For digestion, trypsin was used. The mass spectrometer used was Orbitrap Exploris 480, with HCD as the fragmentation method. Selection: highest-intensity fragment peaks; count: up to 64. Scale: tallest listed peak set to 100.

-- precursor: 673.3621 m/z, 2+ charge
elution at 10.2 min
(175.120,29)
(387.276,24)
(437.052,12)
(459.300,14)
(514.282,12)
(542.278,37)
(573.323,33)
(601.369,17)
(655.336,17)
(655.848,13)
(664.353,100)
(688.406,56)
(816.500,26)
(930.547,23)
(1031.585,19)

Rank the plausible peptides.
EANTNKSVDLVR
Conf.: 99%

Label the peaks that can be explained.
664.353 -> precursor-18^2+ | 688.406 -> y6 | 573.323 -> y10^2+ | 175.120 -> y1 | 816.500 -> y7 | 387.276 -> y3 | 930.547 -> y8 | 1031.585 -> y9 | 601.369 -> y5

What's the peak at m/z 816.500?
The peak at m/z 816.500 belongs to y7, i.e. the last 7 residues (KSVDLVR), charge 1+.